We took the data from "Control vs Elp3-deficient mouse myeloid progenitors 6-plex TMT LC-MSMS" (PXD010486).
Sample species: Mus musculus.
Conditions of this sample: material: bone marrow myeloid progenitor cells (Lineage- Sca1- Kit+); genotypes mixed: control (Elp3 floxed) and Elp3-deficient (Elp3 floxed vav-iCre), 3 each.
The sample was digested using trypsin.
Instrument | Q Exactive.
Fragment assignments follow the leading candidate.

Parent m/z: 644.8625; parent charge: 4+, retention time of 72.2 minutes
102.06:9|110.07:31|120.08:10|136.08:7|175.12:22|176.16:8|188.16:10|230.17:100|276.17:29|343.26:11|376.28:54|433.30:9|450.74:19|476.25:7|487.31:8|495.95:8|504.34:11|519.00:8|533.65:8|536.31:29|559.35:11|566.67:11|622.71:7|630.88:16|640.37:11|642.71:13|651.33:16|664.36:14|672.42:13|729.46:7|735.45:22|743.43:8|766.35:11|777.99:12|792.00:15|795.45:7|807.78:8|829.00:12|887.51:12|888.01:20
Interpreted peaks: y1+ at 376.28 | y2+ at 536.31 | y3+ at 651.33 | y4+ at 766.35 | b6++ at 450.74 | b9++ at 743.43 | b9+++ at 495.95 | b10+++ at 533.65 | b11+++ at 566.67 | b13+++ at 642.71 | p-H2O++++ at 640.37 | imm E at 102.06 | tag ion at 230.17
Potential peptides:
* (+229.16)-NRTPSDVK(+229.16)ELVLDN(+0.98)C(+57.02)K(+229.16) (confidence 99%)
Mods: a TMT 6/10/11-plex tag on the N-terminus, a TMT 6/10/11-plex tag on K8, deamidation on N14, carbamidomethylation on C15 and a TMT 6/10/11-plex tag on K16 | Molecular formula: C102[13C]12H193N26[15N]3O35S | Calculated monoisotopic mass: 2575.4248 Da | Precursor mass error: -1.5 ppm | Share of listed intensity explained: 46% | Cleavages seen: 8 of 15 | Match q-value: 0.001 | Neutral mass: 2575.421 Da